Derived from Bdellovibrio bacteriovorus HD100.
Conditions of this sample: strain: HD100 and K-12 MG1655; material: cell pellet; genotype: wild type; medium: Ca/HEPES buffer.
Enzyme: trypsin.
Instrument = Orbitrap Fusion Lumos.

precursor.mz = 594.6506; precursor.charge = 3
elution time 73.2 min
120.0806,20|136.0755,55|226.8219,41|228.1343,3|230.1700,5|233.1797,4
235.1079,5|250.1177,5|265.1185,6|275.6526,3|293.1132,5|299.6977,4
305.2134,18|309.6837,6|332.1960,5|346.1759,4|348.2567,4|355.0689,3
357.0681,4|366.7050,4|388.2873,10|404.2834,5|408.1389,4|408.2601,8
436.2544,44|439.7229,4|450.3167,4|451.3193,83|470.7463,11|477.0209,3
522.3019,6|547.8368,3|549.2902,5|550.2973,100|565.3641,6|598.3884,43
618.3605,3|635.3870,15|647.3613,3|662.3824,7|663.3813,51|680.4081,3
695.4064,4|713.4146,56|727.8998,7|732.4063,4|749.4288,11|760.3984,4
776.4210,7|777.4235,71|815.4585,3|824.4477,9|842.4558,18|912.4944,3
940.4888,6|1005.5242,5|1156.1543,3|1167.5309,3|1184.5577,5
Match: (+304.21)-MNLNYEDFK(+304.21)
Confidence: confident, 99%
Close rivals: none
Chemical formula: C68[13C]14H126N14[15N]4O23S | Monoisotopic mass: 1780.9315 Da | Precursor mass error: -0.9 ppm | Explained intensity: 78% | Bonds covered: 8 of 8 | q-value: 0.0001 | Protein's organism: Bdellovibrio bacteriovorus | Neutral mass: 1780.930 Da | Order not fixed by the main ion series: none
Assignments: 451.3193 is y(1) +K(+304.21), 598.3884 is y(2) +F, 299.6977 is y(2)^2, 713.4146 is y(3) +D, 842.4558 is y(4) +E, 1005.5242 is y(5) +Y, 436.2544 is b(1) +(+304.21)-M, 550.2973 is b(2) +N, 663.3813 is b(3) +L, 777.4235 is b(4) +N, 940.4888 is b(5) +Y, 1184.5577 is b(7) +ED, 695.4064 is y(3)-H2O, 824.4477 is y(4)-H2O, 760.3984 is b(4)-NH3, 1167.5309 is b(7)-NH3, 408.2601 is a(1), 522.3019 is a(2), 635.3870 is a(3), 749.4288 is a(4), 912.4944 is a(5), 228.1343 is NL internal, 265.1185 is YE-CO internal, 293.1132 is YE internal, 408.1389 is YED internal, 120.0806 is imm(F), 136.0755 is imm(Y), 305.2134 is cleaved tag